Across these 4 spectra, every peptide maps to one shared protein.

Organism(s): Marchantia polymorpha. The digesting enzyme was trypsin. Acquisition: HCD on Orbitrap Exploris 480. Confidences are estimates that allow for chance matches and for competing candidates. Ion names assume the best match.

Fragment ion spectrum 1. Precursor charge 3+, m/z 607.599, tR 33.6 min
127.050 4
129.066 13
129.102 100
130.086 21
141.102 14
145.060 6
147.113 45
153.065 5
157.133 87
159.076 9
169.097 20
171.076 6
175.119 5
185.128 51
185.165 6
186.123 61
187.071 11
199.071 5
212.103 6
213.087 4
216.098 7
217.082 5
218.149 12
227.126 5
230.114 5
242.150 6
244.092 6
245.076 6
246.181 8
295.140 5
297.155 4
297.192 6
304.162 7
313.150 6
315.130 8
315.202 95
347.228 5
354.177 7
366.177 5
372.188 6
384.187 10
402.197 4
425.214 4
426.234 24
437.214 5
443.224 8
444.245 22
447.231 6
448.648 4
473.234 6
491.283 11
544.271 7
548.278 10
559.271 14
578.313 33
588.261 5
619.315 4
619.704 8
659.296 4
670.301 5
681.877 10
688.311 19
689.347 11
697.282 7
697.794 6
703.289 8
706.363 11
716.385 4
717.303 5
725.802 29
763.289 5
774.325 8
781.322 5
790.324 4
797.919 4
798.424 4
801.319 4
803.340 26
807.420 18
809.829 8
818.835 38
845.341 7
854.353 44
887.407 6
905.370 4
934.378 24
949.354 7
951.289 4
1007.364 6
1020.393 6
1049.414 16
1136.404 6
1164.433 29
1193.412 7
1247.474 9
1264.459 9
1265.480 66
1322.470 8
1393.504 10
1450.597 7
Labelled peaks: {"129.066": "int AG", "129.102": "y1-H2O+", "130.086": "y1-NH3+", "141.102": "int PA-CO", "147.113": "y1+", "157.133": "a2+", "159.076": "int GE-CO", "169.097": "int PA", "185.128": "b2+", "186.123": "int GK", "187.071": "int GE", "199.071": "int TD-H2O", "217.082": "int TD", "218.149": "y2+", "242.150": "b3+", "244.092": "int GEG", "245.076": "int DE", "297.192": "y3-H2O+", "315.130": "int AGEG", "315.202": "y3+", "372.188": "int GEGK", "402.197": "int GKTD", "426.234": "y4-H2O+", "444.245": "y4+", "559.271": "y5+", "670.301": "y6-H2O+", "688.311": "y6+", "725.802": "y13++", "781.322": "y14-H2O++", "790.324": "y14++", "803.340": "y7+", "809.829": "y15-H2O++", "818.835": "y15++", "845.341": "y16-H2O++", "854.353": "y16++", "887.407": "b9+", "934.378": "y8+", "1049.414": "y9+", "1164.433": "y10+", "1247.474": "y11-H2O+", "1265.480": "y11+", "1450.597": "y13+"}
Top hit: IAGEGKTDDMDEDEPAK (prob. 99%)

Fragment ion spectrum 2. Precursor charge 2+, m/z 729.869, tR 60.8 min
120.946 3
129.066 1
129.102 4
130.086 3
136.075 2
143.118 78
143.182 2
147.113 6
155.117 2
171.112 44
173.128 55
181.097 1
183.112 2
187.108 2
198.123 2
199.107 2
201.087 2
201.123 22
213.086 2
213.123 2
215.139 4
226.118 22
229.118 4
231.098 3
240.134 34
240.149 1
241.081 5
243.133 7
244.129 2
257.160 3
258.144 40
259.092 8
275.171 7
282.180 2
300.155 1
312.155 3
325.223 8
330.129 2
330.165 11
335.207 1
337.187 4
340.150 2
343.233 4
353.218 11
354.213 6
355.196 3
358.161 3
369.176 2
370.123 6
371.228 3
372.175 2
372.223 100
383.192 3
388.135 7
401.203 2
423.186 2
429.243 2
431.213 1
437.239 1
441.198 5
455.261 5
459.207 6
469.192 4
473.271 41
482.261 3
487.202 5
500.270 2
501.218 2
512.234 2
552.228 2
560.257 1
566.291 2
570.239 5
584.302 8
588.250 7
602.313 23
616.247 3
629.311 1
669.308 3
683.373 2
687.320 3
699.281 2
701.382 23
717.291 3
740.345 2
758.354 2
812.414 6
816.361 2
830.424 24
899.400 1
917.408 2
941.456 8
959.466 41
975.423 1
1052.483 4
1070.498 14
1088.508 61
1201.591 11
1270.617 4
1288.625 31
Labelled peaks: {"129.102": "y1-H2O+", "130.086": "y1-NH3+", "143.118": "a2+", "147.113": "y1+", "171.112": "b2+", "173.128": "int SI-CO", "181.097": "int TP-H2O", "183.112": "int SI-H2O", "187.108": "int VS", "198.123": "int PQ-CO", "199.107": "int TP", "201.123": "int SI", "213.086": "int ET-H2O", "215.139": "int IE-CO", "226.118": "int PQ", "229.118": "int EV", "231.098": "int ET", "240.134": "b3-H2O+", "241.081": "int EE-H2O", "243.133": "int IE", "257.160": "y2-H2O+", "258.144": "b3+", "259.092": "int EE", "275.171": "y2+", "312.155": "int SIE-H2O", "330.165": "int SIE", "340.150": "int EEV-H2O", "343.233": "a4+", "353.218": "b4-H2O+", "354.213": "y3-H2O+", "355.196": "y3-NH3+", "358.161": "int EEV", "370.123": "int EEE-H2O", "371.228": "b4+", "372.175": "int IEE", "372.223": "y3+", "388.135": "int EEE", "455.261": "y4-H2O+", "459.207": "int SIEE", "473.271": "y4+", "482.261": "b5-H2O+", "487.202": "int EEEV", "500.270": "b5+", "501.218": "int IEEE", "584.302": "y5-H2O+", "602.313": "y5+", "629.311": "b6+", "683.373": "y6-H2O+", "701.382": "y6+", "740.345": "b7-H2O+", "758.354": "b7+", "812.414": "y7-H2O+", "830.424": "y7+", "941.456": "y8-H2O+", "959.466": "y8+", "1070.498": "y9-H2O+", "1088.508": "y9+", "1201.591": "y10+", "1270.617": "y11-H2O+", "1288.625": "y11+"}
Top hit: AVSIEEEVETPQK (prob. 99%)

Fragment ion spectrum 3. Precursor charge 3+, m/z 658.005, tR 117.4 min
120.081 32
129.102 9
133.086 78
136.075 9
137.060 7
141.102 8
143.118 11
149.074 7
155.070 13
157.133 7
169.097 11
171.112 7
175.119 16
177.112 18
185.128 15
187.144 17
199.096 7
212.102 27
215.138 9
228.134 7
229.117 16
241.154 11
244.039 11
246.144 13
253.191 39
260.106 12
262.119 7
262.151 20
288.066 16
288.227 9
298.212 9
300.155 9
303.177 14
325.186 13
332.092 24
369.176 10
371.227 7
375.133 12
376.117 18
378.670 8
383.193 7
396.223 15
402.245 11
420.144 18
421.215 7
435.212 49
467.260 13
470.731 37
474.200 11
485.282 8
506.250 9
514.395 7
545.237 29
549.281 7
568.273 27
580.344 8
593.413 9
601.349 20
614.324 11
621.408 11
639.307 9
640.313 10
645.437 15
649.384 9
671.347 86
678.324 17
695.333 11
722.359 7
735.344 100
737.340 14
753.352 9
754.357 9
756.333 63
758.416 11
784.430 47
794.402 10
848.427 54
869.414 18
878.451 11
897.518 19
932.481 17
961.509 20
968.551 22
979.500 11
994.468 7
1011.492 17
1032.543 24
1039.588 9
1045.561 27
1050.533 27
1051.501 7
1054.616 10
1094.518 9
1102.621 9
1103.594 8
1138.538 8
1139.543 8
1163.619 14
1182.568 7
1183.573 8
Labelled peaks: {"175.119": "y1+", "228.134": "int VGA", "260.106": "b2+", "298.212": "int ALI", "300.155": "int IGE", "303.177": "y3+", "325.186": "int PNL", "375.133": "b3+", "383.193": "int DVAP", "396.223": "int APNL", "402.245": "y4+", "467.260": "int PNLAA", "474.200": "b4+", "485.282": "y5-CH4SO+", "545.237": "b5+", "549.281": "y5+", "580.344": "int PNLAAL", "614.324": "y18+++", "671.347": "y7-CH4SO+", "678.324": "y6+", "735.344": "y7+", "756.333": "b7+", "784.430": "y8-CH4SO+", "848.427": "y8+", "869.414": "b8+", "897.518": "y9-CH4SO+", "961.509": "y9+", "968.551": "y10-CH4SO+", "994.468": "b10-NH3+", "1011.492": "b10+", "1032.543": "y10+", "1039.588": "y11-CH4SO+", "1103.594": "y11+"}
Top hit: MQDVAPNLAALIGEM(ox)VGAR (prob. 99%)

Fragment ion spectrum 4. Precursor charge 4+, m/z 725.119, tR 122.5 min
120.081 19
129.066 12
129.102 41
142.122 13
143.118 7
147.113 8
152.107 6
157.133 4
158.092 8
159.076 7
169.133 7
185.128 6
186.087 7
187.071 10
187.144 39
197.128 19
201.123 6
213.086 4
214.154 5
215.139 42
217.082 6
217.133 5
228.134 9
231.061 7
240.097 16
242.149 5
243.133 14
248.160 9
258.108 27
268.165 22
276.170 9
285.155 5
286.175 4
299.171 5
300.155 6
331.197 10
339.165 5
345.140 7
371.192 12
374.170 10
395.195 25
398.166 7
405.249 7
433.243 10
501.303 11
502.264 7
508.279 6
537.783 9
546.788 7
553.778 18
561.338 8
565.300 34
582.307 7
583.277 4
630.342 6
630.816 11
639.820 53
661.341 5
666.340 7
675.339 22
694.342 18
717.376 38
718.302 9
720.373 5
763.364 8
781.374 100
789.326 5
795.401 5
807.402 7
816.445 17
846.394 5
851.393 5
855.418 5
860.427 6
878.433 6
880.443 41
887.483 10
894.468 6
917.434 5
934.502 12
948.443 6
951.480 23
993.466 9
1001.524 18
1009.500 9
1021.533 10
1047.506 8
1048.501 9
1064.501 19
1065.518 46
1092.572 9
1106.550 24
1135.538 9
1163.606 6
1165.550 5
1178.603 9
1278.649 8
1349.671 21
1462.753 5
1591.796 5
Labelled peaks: {"120.081": "imm. F", "129.102": "y1-H2O+", "147.113": "y1+", "157.133": "int AL-CO", "158.092": "int NA-CO", "159.076": "int SA", "185.128": "int AL", "186.087": "int NA", "187.071": "int AD", "187.144": "a2+", "197.128": "b2-H2O+", "214.154": "int QI-CO", "215.139": "b2+", "217.082": "int ES", "228.134": "int IN", "240.097": "int EQ-H2O", "242.149": "int QI", "243.133": "int LE", "248.160": "y2+", "258.108": "int EQ", "268.165": "b3-H2O+", "276.170": "int FK", "285.155": "int NAV", "286.175": "b3+", "299.171": "int INA", "300.155": "int DAL", "331.197": "y3-CH4SO+", "339.165": "y6-NH3++", "345.140": "int SAAD", "371.192": "int LEQ", "374.170": "int PFE", "395.195": "y3+", "405.249": "a4+", "433.243": "b4+", "501.303": "y5-CH4SO+", "502.264": "b9-H2O++", "508.279": "y4+", "537.783": "b10-H2O++", "546.788": "b10++", "561.338": "b5+", "565.300": "y5+", "582.307": "b11++", "630.342": "y6-CH4SO+", "630.816": "b12-H2O++", "639.820": "b12++", "666.340": "b13-H2O++", "675.339": "b13++", "694.342": "y6+", "717.376": "y7-CH4SO+", "763.364": "y7-H2O+", "781.374": "y7+", "816.445": "y8-CH4SO+", "860.427": "b16++", "880.443": "y8+", "887.483": "y9-CH4SO+", "934.502": "b8+", "951.480": "y9+", "1001.524": "y10-CH4SO+", "1021.533": "b9+", "1047.506": "y10-H2O+", "1048.501": "y10-NH3+", "1065.518": "y10+", "1092.572": "b10+", "1163.606": "b11+", "1178.603": "y11+", "1349.671": "b13+", "1462.753": "b14+", "1591.796": "b15+"}
Top hit: LTAFKPFESAADALEQINAVSEGIM(ox)TK (prob. 99%)

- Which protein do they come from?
  Nucleolar protein 56 (AXG93_2415s1090, A0A176VUP9).

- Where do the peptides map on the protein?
  LTAFKPFESAADALEQINAVSEGIMTK (91-117), MQDVAPNLAALIGEMVGAR (336-354), IAGEGKTDDMDEDEPAK (474-490), AVSIEEEVETPQK (595-607).

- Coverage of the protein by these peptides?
  12% of the protein: 76 of 618 residues.